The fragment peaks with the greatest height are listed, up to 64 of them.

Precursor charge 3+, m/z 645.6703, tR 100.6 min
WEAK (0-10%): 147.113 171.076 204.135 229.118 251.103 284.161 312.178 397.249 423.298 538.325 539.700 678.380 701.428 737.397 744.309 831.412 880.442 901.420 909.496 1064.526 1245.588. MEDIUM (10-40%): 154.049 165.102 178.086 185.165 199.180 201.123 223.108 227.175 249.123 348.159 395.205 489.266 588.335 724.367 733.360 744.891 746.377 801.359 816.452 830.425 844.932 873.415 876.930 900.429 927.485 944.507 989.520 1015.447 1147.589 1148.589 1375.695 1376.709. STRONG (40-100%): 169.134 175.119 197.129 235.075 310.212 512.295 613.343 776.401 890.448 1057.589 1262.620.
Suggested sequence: YSPVLIDGTVNYTSIHR [99%]
Elemental formula: C87H135N23O27
Theoretical neutral mass: 1933.9898 Da
Error: -0.4 ppm
Explained intensity: 44%
Bonds covered: 13 of 16
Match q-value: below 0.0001
Protein match: CUB domain-containing protein (Bd1137, Q6MNU6)
Organism: Bdellovibrio bacteriovorus
Precursor neutral mass: 1933.989 Da
Order not fixed by the main ion series: Y1-S2, G8-T9, S14-I15
Peak annotations: {"175.119": "y1", "312.178": "y2", "512.295": "y4", "613.343": "y5", "776.401": "y6", "890.448": "y7", "989.520": "y8", "1147.589": "y10", "1262.620": "y11", "1375.695": "y12", "744.891": "y13++", "251.103": "b2", "348.159": "b3", "873.415": "y7-NH3", "1245.588": "y11-NH3", "223.108": "a2", "284.161": "SPV internal", "310.212": "PVL internal", "397.249": "SPVL internal", "423.298": "PVLI internal", "538.325": "PVLID internal", "1148.589": "y10 M+1", "1376.709": "y12 M+1"}
Probable second peptide in the scan: SM[Oxidation]IQDLVGEVGK, 2+, precursor 646.33. Ions: y1 147.113, y2 204.135, b2 235.075, y5 489.266, y6 588.335, y8 816.452, y9 944.507, y10 1057.589

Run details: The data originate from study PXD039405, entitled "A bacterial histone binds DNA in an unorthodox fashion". The sample: organism: Bdellovibrio bacteriovorus; material: cells; extract: whole cell extract; method: Q Exactive, HCD, 120 min gradient. Protease used: trypsin. Fragmentation: HCD.